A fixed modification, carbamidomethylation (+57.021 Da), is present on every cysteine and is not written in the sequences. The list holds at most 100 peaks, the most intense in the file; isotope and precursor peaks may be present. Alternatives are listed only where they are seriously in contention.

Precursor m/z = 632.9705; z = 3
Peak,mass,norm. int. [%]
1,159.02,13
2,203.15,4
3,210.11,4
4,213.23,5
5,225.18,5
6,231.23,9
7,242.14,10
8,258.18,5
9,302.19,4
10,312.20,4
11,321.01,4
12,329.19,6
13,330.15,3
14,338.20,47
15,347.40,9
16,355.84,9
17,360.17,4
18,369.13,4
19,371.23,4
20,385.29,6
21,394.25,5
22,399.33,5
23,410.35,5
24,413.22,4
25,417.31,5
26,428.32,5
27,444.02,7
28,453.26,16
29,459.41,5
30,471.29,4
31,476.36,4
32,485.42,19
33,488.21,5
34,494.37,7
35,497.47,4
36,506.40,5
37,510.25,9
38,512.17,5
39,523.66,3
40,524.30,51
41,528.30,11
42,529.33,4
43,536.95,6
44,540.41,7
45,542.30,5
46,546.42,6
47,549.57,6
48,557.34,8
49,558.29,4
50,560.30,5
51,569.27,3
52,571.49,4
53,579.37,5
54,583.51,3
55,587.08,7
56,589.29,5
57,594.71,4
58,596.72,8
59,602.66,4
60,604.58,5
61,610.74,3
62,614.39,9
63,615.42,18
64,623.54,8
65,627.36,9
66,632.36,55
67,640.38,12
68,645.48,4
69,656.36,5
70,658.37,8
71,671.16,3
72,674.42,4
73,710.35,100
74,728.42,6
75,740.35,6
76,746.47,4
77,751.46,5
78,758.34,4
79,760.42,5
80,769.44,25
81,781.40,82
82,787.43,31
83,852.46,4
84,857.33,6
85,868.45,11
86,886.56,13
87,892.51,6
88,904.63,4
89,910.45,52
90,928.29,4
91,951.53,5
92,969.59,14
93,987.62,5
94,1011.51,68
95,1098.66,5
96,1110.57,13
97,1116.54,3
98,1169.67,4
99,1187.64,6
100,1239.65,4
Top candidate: LQSVETEVTEAWADYR - very high
PTMs: none; Explained intensity: 60%; Observed mass: 1895.890 Da; Order taken from the database: L1-Q2, Y15-R16
Peak identities: 159.02 = imm. W | 225.18 = b2-NH3 | 242.14 = b2 | 312.20 = b3-NH3 | 329.19 = b3 | 338.20 = y2 | 355.84 = y5++ | 428.32 = b4 | 453.26 = y3 | 485.42 = b9-H2O++ | 524.30 = y4 | 557.34 = b5 | 627.36 = p-H2O+++ | 640.38 = b6-H2O | 658.37 = b6 | 710.35 = y5 | 769.44 = b7-H2O | 781.40 = y6 | 787.43 = b7 | 868.45 = b8-H2O | 886.56 = b8 | 910.45 = y7 | 969.59 = b9-H2O | 987.62 = b9 | 1011.51 = y8 | 1110.57 = y9 | 1116.54 = b10 | 1187.64 = b11 | 1239.65 = y10

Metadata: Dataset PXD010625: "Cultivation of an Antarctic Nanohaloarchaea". Sample details: run type: fraction series; organism: Candidatus Nanohaloarchaeum antarcticus with Halorubrum lacusprofundi (enrichment co-culture); material: cells (whole cell protein extract); extract: SDS-PAGE gel slice, in-gel trypsin digest; fraction: gel slice 175-315 kDa. Enzyme used for proteolysis: trypsin. For these measurements the instrument was Orbitrap Fusion Lumos. Fragment m/z values are accurate only to about 0.5.